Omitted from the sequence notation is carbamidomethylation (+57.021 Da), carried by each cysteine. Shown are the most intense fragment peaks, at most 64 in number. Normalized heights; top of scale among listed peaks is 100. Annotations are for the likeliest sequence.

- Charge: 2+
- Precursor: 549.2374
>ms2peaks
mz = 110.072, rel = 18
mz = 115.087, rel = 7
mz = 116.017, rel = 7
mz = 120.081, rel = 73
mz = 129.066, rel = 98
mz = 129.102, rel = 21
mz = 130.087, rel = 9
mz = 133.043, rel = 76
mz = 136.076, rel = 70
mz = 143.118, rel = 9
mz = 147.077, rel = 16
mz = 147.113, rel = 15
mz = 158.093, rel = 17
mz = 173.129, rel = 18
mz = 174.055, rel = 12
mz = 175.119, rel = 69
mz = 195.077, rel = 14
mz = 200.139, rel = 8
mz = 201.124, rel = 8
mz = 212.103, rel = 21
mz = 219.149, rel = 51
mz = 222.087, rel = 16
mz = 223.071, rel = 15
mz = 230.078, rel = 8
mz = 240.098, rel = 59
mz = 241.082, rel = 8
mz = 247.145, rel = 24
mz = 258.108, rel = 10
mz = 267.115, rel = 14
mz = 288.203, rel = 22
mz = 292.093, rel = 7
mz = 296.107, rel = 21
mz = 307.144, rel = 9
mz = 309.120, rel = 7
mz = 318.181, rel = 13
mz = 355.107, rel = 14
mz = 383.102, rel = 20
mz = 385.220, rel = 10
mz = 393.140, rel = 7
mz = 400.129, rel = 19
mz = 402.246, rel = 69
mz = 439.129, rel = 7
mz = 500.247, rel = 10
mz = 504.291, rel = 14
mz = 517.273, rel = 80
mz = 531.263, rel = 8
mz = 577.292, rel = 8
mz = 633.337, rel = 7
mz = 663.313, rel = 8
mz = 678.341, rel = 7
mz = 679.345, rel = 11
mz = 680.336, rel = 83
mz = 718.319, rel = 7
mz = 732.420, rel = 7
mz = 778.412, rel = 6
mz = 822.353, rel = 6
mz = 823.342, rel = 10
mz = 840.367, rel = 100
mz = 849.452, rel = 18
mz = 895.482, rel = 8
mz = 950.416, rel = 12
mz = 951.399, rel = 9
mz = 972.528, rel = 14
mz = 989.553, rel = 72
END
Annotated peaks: 175.119 y1 +R; 288.203 y2 +I; 402.246 y3 +N; 517.273 y4 +D; 680.336 y5 +Y; 840.367 y6 +C; 258.108 b2 +EQ; 158.093 y1-NH3; 385.220 y3-NH3; 500.247 y4-NH3; 663.313 y5-NH3; 822.353 y6-H2O; 823.342 y6-NH3; 950.416 y7-H2O; 951.399 y7-NH3; 240.098 b2-H2O; 241.082 b2-NH3; 400.129 b3-H2O; 230.078 int(DN); 393.140 int(YDN); 439.129 int(CYD); 133.043 immonium C(cam); 136.076 immonium Y
Best hit: EQCYDNIR
Probability correct: 99%
Modifications: only the fixed ones; Theoretical neutral mass: 1096.4608 Da; Share of listed intensity explained: 51%; Backbone bonds with an ion: 6 of 7; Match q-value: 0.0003; Observed mass: 1096.460 Da

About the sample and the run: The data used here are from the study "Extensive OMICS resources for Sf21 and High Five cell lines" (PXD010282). Species in the dataset: Spodoptera frugiperda and Trichoplusia ni. Sample details: strain: Sf21; material: cells; extract: tryptic peptides, high pH reversed-phase prefractionated; method: MaxQuant Andromeda peak list, HCD FTMS. The peptides result from digestion with trypsin. Note that fragments of known charge are reported as if singly charged.